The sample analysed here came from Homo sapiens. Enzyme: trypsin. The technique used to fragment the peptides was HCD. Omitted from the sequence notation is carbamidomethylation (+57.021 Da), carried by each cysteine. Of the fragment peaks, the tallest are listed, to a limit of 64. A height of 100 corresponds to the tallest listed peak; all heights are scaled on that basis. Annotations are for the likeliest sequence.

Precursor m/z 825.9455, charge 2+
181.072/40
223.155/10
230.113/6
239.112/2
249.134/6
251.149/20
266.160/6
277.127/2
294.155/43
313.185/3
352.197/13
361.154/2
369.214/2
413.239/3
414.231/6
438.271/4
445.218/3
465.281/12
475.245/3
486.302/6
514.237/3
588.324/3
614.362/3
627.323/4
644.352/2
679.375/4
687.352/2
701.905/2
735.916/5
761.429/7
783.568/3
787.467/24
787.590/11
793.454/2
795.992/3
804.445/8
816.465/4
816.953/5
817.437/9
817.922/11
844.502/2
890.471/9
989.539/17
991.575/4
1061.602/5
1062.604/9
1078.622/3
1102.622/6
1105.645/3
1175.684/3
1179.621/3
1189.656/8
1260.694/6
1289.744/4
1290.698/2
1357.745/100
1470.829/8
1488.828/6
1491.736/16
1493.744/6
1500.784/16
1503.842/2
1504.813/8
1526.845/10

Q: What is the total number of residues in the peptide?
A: Length: 14 residues.

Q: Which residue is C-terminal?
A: It is arginine (R).

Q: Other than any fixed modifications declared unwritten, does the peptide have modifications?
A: Yes: carbamylation on the N-terminus.

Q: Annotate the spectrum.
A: 486.302 is y4; 614.362 is y5; 989.539 is y8; 1102.622 is y9; 1189.656 is y10; 1260.694 is y11; 1357.745 is y12; 679.375 is y12^2; 1470.829 is y13; 735.916 is y13^2; 181.072 is b1; 294.155 is b2; 761.429 is b7; 890.471 is b8; 644.352 is b6-18; 266.160 is a2; 816.953 is precursor-18^2; 817.437 is precursor-17^2; 369.214 is int. LPAS

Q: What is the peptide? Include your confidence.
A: (carb)-HLPASIVEFQPTLR, 90%